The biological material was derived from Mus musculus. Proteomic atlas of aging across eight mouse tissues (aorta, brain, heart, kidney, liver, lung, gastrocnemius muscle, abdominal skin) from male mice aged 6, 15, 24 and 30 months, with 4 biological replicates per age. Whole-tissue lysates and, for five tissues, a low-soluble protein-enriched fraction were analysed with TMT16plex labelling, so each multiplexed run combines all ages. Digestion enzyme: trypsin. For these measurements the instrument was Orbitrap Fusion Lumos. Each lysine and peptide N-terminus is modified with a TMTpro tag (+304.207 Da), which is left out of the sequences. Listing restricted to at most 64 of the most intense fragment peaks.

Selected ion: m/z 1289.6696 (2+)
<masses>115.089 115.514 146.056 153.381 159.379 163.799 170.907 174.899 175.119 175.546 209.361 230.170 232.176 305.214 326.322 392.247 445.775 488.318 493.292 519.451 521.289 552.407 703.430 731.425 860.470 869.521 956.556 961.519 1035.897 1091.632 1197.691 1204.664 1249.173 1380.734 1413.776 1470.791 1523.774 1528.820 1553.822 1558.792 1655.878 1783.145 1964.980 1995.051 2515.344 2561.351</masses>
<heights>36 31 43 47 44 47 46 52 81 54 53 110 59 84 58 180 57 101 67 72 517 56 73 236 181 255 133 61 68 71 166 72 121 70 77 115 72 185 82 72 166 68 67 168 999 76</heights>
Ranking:
  SEPLETM(ox)GSEGALSPGGVASLLR: 0.99
Monoisotopic mass: 2577.3281 Da; Precursor error: -1.3 ppm; Share of listed intensity explained: 45%; Bond coverage: 12 of 22; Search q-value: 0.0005; From protein: Complement C4-B (C4b, P01029); Protein's organism: Mus musculus; Specificity: one end was not made by the enzyme
Peak assignments: 175.12 [y(1)], 305.21 [intact tag], 392.25 [b(1)], 488.32 [y(4)], 493.29 [a(2)], 521.29 [b(2)], 703.43 [a(4)], 731.43 [b(4)], 860.47 [b(5)], 869.52 [y(9)], 956.56 [y(10)], 961.52 [b(6)], 1197.69 [y(13)], 1413.78 [y(15)], 1470.79 [y(16)], 1553.82 [y(17)-64], 1558.79 [b(13)-64]